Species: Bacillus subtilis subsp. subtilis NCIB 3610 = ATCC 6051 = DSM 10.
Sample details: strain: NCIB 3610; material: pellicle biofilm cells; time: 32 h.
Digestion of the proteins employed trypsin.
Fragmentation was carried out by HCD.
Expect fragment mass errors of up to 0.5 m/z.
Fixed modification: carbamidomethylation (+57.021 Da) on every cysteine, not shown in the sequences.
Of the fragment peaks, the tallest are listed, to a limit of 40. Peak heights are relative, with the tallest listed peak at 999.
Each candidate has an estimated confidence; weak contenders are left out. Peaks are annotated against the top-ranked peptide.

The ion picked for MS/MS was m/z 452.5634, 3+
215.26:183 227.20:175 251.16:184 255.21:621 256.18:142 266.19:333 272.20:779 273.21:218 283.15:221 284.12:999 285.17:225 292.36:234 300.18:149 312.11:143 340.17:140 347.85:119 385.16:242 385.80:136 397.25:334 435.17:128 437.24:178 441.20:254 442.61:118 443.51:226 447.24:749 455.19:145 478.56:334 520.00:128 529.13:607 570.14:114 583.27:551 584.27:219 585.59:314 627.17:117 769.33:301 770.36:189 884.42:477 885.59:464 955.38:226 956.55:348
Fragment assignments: {"y(2)+": 284.12, "y(3)+": 397.25, "y(4)+": 583.27, "y(4)++": 292.36, "y(6)+": 769.33, "y(6)++": 385.16, "y(7)+": 884.42, "y(7)++": 442.61, "y(8)+": 955.38, "y(8)++": 478.56, "y(9)++": 529.13, "y(10)++": 585.59, "b(2)+": 300.18, "y(2)-H2O+": 266.19, "a(2)+": 272.20, "y(4)+ M+1": 584.27, "y(6)+ M+1": 770.36}
Interpretation: WLTADGEWIHK (almost certain)
Mods: none
Chemical formula: C64H90N16O17
Precursor mass error: +1.0 ppm
Matched intensity: 54%
Bond coverage: 8 of 10
Species: Bacillus subtilis
Neutral mass: 1354.668 Da
Order not shown by the fragments: G6-E7, H10-K11